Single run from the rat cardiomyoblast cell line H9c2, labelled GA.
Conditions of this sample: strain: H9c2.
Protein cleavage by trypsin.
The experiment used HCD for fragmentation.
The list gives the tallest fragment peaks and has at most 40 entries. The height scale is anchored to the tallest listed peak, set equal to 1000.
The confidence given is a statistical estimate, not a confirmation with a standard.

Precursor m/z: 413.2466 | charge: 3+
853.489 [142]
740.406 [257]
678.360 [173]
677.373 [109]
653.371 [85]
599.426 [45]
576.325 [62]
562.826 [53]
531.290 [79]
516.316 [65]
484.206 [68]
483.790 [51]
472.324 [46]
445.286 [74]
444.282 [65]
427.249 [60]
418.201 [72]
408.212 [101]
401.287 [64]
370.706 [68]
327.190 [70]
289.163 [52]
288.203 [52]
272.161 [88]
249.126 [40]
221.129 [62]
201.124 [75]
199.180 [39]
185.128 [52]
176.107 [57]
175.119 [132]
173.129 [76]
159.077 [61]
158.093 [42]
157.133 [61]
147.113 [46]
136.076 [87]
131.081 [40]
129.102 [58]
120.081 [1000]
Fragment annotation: 175.119 y1 +R, 288.203 y2 +L, 401.287 y3 +L, 516.316 y4 +D, 653.371 y5 +H, 327.190 y5 2+, 740.406 y6 +S, 370.706 y6 2+, 853.489 y7 +L, 427.249 y7 2+, 483.790 y8 2+ +L, 562.826 y10 2+ +SA, 201.124 b2 +LS, 272.161 b3 +A, 158.093 y1-NH3, 173.129 a2
Candidate sequences:
* LSALLSHDLLR 99%
Modifications: none
Elemental formula: C55H96N16O16
Calculated monoisotopic mass: 1236.7190 Da
Precursor error: -0.8 ppm
Bond coverage: 10 of 10
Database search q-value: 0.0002
Order not fixed by the main ion series: none